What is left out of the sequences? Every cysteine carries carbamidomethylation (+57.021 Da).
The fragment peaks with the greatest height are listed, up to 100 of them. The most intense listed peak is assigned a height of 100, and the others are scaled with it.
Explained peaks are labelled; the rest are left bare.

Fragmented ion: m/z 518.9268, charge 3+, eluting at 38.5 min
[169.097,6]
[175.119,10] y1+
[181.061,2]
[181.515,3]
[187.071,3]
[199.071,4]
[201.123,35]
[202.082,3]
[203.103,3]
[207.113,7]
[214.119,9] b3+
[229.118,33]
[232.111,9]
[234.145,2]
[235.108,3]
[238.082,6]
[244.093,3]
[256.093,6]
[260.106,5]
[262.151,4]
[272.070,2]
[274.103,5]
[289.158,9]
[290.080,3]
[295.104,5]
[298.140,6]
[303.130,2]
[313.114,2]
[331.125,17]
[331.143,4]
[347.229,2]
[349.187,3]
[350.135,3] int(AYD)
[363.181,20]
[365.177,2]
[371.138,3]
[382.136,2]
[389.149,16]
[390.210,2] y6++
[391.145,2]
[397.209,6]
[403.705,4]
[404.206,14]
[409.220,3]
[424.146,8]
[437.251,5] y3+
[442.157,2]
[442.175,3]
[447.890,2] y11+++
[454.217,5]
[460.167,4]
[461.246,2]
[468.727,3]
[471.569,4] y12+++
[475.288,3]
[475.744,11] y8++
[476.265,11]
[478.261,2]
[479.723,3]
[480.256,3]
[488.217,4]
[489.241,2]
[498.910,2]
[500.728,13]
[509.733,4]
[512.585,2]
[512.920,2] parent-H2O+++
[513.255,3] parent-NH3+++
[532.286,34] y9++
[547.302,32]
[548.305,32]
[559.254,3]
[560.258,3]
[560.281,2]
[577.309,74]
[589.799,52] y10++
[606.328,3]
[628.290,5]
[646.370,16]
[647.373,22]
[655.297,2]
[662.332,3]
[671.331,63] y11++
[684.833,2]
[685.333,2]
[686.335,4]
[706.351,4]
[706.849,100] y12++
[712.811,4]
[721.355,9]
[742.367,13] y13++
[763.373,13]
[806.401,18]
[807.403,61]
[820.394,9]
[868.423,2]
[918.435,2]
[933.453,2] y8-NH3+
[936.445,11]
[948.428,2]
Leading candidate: AAAYDLGNARDVYR (almost certain, 99%)
Chemical formula: C67H103N21O22
Calculated mass: 1553.7587 Da
Precursor error: -0.1 ppm
Explained intensity: 31%
Bond coverage: 9 of 13
From protein: Leucine--tRNA ligase (CHLRE_06g293582v5, A0A2K3DQF5)
Position in protein: 213-226
Organism: Chlamydomonas reinhardtii
Precursor neutral mass: 1553.759 Da

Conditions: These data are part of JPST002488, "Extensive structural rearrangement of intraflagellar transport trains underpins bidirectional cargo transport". Source species: Chlamydomonas reinhardtii. Sample details: strain: CC-4422 (dhc1b-3, mt+); genotype: dhc1b-3 temperature-sensitive dynein-2 heavy chain mutant; material: cilia; treatment: 34 °C for 10 hours, in situ DSSO cross-linking; medium: Tris-acetate-phosphate (TAP); extract: DSSO cross-linked peptides, size exclusion chromatography fraction; fraction: SEC B12. Digestion was done with trypsin. Which instrument? Orbitrap Eclipse.